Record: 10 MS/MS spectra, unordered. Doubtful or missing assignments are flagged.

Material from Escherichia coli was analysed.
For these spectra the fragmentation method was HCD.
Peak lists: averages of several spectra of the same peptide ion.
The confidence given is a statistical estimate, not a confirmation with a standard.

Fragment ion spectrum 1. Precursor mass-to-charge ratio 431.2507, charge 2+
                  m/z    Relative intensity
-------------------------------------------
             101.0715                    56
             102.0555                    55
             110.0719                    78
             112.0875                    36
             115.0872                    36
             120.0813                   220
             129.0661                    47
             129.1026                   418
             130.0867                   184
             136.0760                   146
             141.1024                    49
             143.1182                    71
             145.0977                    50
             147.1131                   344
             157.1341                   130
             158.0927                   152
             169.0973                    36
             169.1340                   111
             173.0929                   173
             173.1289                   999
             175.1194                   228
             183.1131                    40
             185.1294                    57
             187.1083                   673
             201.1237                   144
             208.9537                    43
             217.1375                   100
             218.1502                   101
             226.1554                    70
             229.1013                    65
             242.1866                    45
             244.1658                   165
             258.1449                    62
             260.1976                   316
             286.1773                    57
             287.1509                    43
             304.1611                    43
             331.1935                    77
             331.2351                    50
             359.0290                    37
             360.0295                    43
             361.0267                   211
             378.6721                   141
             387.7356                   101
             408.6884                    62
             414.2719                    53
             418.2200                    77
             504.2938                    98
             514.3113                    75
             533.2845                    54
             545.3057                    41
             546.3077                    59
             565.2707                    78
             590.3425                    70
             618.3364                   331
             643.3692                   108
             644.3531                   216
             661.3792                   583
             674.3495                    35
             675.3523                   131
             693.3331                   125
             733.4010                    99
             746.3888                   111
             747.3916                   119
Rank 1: SLFRNPK 0.99
Ion assignments:
- 112.0875: Imm-R-NH3
- 120.0813: Imm-F
- 129.1026: y1-H2O
- 130.0867: y1-NH3
- 147.1131: y1
- 173.1289: a2
- 183.1131: b2-H2O
- 201.1237: b2
- 226.1554: y2-H2O
- 244.1658: y2
- 331.1935: y5²⁺
- 387.7356: y6²⁺
- 418.2200: int(FRN)
- 504.2938: b4
- 514.3113: y4
- 590.3425: a5
- 618.3364: b5
- 644.3531: y5-NH3
- 661.3792: y5

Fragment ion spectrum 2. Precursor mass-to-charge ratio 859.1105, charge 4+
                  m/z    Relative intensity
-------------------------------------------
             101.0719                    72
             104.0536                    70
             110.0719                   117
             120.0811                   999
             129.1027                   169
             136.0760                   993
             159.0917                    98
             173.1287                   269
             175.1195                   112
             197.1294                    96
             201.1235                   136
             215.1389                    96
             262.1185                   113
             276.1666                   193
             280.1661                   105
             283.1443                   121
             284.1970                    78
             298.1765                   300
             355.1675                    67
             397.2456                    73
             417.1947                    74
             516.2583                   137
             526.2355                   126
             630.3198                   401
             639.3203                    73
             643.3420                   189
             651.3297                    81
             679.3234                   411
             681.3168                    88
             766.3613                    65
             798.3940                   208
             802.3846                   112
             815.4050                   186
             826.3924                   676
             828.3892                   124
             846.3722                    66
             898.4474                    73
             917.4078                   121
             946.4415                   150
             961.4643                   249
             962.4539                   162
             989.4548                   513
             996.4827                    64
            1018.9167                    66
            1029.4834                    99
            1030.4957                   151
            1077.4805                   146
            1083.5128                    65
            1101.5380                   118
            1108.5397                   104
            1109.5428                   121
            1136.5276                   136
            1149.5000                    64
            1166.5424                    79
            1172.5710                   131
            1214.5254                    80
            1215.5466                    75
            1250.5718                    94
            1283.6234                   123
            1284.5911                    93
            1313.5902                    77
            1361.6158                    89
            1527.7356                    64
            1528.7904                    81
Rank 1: RMEVYFYFNM[+15.9949]DDDAC[+57.0215]VFHMMGQPQETR 0.99
Ion assignments:
- 101.0719: Imm-Q
- 104.0536: Imm-M
- 110.0719: Imm-H
- 120.0811: Imm-F
- 136.0760: Imm-Y
- 175.1195: y1
- 262.1185: int(FN)
- 276.1666: y2
- 283.1443: int(GQP)
- 355.1675: int(PQE)
- 417.1947: b3
- 516.2583: b4
- 630.3198: y5
- 651.3297: a5
- 679.3234: b5
- 681.3168: y11²⁺
- 798.3940: a6
- 815.4050: y7
- 826.3924: b6
- 846.3722: y14²⁺
- 946.4415: y8
- 961.4643: a7
- 962.4539: a7+i
- 989.4548: b7
- 1018.9167: y17²⁺
- 1077.4805: y9
- 1108.5397: a8
- 1109.5428: a8+i
- 1136.5276: b8
- 1214.5254: y10
- 1215.5466: y10+i
- 1250.5718: b9
- 1361.6158: y11

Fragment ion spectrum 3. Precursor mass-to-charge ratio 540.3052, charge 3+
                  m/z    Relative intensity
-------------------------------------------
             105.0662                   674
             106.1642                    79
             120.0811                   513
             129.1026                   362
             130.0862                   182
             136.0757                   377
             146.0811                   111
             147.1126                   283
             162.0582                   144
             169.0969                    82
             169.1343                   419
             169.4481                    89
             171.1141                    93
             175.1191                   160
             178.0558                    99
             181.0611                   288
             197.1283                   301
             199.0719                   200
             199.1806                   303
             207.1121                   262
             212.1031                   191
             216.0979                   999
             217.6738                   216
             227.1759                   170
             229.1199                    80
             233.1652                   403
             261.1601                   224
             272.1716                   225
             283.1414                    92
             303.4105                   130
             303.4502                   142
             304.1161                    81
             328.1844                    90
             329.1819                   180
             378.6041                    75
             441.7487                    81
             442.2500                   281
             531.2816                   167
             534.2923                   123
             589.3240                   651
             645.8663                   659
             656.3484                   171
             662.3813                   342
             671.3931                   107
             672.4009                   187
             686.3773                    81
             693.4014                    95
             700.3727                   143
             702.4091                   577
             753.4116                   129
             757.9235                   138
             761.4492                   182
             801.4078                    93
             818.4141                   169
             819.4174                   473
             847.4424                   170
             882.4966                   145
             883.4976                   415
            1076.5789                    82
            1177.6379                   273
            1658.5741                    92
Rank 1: SQLLTSDLVKSSNVK 0.99
Ion assignments:
- 129.1026: y1-H2O
- 130.0862: y1-NH3
- 147.1126: y1
- 199.0719: b2-NH3
- 216.0979: b2
- 304.1161: int(TSD)
- 328.1844: int(DLV)
- 329.1819: b3
- 534.2923: y5
- 589.3240: y11²⁺
- 645.8663: y12²⁺
- 662.3813: y6
- 693.4014: y13-H2O²⁺
- 702.4091: y13²⁺
- 757.9235: y14-NH3²⁺
- 761.4492: y7
- 1177.6379: y11

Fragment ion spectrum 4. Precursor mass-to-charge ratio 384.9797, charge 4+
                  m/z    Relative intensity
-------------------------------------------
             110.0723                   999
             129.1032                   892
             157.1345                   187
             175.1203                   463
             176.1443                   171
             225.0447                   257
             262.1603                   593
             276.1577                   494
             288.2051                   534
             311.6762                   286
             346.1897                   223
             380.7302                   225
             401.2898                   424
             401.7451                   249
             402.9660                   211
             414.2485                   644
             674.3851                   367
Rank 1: RLSGHALKGSEIIR 0.99
Ion assignments:
- 110.0723: Imm-H
- 175.1203: y1
- 276.1577: b5²⁺
- 288.2051: y2
- 311.6762: b6²⁺
- 401.2898: y3
- 401.7451: y7²⁺
- 414.2485: b4
- 674.3851: y6

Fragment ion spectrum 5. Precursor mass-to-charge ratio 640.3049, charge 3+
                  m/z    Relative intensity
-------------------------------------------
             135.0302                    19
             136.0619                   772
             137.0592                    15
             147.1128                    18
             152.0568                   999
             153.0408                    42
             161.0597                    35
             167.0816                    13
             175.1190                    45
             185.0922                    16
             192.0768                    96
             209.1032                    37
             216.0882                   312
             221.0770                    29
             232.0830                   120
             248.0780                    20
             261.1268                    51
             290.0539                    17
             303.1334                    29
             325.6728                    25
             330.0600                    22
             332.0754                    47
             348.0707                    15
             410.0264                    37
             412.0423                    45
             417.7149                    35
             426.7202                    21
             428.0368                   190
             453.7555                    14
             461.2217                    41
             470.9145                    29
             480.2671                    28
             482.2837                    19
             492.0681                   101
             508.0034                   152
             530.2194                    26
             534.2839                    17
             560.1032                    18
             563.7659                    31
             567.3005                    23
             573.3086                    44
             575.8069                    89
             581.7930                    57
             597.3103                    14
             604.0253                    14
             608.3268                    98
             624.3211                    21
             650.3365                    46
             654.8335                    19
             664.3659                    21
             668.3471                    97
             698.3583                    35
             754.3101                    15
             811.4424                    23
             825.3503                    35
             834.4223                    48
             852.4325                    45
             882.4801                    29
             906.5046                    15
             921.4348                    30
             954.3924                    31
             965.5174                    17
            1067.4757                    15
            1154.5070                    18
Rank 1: RHSVSTPSLEASHHATSD 0.90
Ion assignments:
- 221.0770: y2
- 325.6728: b6-H2O²⁺
- 417.7149: b8-H2O²⁺
- 426.7202: b8²⁺
- 480.2671: b4
- 530.2194: y5
- 567.3005: b5
- 650.3365: b6-H2O
- 668.3471: b6
- 754.3101: y7
- 825.3503: y8
- 834.4223: b8-H2O
- 852.4325: b8
- 954.3924: y9
- 965.5174: b9
- 1067.4757: y10
- 1154.5070: y11

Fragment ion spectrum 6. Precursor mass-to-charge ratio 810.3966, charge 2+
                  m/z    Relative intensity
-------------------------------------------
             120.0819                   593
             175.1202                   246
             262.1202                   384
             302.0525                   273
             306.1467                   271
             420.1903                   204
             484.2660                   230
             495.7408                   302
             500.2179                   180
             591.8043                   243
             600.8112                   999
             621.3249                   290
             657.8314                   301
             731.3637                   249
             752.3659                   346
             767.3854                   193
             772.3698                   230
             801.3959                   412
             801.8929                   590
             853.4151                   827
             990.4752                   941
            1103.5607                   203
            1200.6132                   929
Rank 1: SAFNPLHTMHTHAR 0.99
Ion assignments:
- 120.0819: Imm-F
- 175.1202: y1
- 262.1202: int(FN)
- 306.1467: b3
- 420.1903: b4
- 484.2660: y4
- 495.7408: y8²⁺
- 500.2179: b5-NH3
- 591.8043: y10-H2O²⁺
- 600.8112: y10²⁺
- 621.3249: y5
- 657.8314: y11²⁺
- 731.3637: y12²⁺
- 752.3659: y6
- 767.3854: b7
- 801.3959: p-H2O²⁺
- 801.8929: p-NH3²⁺
- 853.4151: y7
- 990.4752: y8
- 1103.5607: y9
- 1200.6132: y10

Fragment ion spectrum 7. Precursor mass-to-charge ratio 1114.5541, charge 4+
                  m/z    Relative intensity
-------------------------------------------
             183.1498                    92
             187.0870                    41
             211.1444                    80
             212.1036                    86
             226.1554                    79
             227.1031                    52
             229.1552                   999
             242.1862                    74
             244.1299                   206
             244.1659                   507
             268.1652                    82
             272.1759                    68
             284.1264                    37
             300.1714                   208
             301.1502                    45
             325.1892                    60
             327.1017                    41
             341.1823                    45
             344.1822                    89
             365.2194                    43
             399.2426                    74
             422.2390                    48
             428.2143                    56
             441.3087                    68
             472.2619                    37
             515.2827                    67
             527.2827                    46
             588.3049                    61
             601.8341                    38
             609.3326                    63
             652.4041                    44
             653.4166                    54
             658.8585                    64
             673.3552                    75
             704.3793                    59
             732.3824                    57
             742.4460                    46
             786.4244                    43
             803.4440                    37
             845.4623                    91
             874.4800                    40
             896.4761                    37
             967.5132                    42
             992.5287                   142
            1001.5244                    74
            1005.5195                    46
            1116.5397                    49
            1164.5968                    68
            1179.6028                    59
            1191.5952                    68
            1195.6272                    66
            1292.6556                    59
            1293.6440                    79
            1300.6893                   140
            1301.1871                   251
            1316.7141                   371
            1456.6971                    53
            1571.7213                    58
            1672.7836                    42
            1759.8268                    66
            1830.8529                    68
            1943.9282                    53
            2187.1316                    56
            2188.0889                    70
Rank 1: SIGN[+0.9840]TVSPQDVM[+15.9949]N[+0.9840]KLGADILRLWVASTDYTGEMAVSDEILK 0.60 or something unlisted 0.40
Ion assignments:
- 242.1862: y2-H2O
- 300.1714: y5-H2O²⁺
- 344.1822: y6-NH3²⁺
- 704.3793: y6
- 786.4244: y7-NH3
- 803.4440: y7
- 874.4800: y8
- 1005.5195: y9
- 1116.5397: y10-H2O
- 1191.5952: y11
- 1292.6556: y12
- 1293.6440: y12+i
- 1456.6971: y40³⁺

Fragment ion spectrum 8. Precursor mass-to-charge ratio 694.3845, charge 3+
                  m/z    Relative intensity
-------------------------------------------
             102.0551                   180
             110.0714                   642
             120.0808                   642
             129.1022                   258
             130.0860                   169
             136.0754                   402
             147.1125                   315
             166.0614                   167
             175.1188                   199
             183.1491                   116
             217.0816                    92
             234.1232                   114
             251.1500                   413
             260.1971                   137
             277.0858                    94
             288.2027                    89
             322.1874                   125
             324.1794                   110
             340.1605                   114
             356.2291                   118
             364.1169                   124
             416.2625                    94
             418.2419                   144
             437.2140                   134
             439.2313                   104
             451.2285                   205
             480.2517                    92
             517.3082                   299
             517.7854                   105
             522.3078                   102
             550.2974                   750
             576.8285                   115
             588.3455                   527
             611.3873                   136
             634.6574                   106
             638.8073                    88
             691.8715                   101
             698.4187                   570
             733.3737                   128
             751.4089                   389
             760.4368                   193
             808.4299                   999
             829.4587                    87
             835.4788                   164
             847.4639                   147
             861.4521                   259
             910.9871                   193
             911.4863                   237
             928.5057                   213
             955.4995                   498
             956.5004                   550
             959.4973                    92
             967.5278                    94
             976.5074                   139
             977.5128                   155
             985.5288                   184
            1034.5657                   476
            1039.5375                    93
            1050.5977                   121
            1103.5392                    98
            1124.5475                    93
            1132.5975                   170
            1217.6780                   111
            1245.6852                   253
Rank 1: RVELITTDGFLHPN[+0.9840]QVLK 0.90
Ion assignments:
- 102.0551: Imm-E
- 110.0714: Imm-H
- 120.0808: b2-NH3²⁺
- 129.1022: y1-H2O
- 130.0860: y1-NH3
- 147.1125: y1
- 260.1971: y2
- 611.3873: b5
- 691.8715: b12²⁺
- 911.4863: b16²⁺
- 928.5057: b8
- 959.4973: b17-NH3²⁺
- 967.5278: b9-H2O
- 985.5288: b9
- 1132.5975: b10
- 1217.6780: a11
- 1245.6852: b11

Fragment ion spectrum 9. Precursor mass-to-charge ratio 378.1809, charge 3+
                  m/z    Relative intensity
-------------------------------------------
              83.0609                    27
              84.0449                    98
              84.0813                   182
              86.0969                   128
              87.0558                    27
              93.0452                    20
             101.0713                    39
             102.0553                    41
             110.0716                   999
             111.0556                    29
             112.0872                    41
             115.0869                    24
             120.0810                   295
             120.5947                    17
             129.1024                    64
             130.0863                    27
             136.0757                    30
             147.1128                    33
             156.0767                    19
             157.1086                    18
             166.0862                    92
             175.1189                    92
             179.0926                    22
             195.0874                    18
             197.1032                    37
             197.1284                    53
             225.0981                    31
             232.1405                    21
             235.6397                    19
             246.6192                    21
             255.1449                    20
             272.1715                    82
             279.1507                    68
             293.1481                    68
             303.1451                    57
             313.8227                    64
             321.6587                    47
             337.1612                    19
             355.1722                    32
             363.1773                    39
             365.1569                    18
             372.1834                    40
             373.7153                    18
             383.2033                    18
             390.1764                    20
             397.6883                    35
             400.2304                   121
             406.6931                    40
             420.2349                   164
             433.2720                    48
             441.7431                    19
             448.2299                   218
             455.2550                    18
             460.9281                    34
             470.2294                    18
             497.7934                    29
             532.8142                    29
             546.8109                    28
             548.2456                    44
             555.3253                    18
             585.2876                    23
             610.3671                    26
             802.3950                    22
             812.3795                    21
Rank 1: RYGAHGTSHF 0.99
Ion assignments:
- 110.0716: Imm-H
- 112.0872: Imm-R-NH3
- 120.0810: Imm-F
- 136.0757: Imm-Y
- 166.0862: y1
- 195.0874: int(HG)
- 197.1032: int(SH-CO)
- 225.0981: int(SH)
- 293.1481: b5²⁺
- 303.1451: y2
- 321.6587: b6²⁺
- 363.1773: b7-H2O²⁺
- 372.1834: b7²⁺
- 390.1764: y3
- 406.6931: b8-H2O²⁺
- 420.2349: a4
- 448.2299: b4
- 548.2456: y5
- 585.2876: b5
- 812.3795: b8-H2O

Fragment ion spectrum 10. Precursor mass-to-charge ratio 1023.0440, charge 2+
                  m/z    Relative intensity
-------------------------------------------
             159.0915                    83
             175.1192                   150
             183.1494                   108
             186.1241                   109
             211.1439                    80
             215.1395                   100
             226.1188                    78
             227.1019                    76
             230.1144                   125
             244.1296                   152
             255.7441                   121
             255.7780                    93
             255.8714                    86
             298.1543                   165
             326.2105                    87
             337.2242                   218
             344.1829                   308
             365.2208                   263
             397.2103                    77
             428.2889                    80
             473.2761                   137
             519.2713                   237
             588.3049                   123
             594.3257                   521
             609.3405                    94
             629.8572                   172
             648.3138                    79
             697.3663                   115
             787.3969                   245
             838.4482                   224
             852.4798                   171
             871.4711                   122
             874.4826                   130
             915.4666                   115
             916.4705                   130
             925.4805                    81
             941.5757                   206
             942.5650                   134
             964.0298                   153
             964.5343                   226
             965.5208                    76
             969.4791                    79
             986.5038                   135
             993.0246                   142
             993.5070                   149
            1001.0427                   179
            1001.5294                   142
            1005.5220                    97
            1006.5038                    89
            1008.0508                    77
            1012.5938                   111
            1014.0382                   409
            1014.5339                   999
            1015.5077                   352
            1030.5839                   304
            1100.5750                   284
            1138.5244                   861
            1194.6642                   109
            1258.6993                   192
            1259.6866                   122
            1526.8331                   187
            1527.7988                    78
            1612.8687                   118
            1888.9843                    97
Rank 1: SKINQTDIDRLIEMVGGR 0.90
Ion assignments:
- 175.1192: y1
- 519.2713: y5
- 629.8572: y11²⁺
- 648.3138: y6
- 787.3969: b7
- 874.4826: y8
- 1014.0382: p-H2O²⁺
- 1014.5339: p-NH3²⁺
- 1015.5077: b9
- 1030.5839: y9
- 1258.6993: y11
- 1259.6866: y11+i
- 1526.8331: b13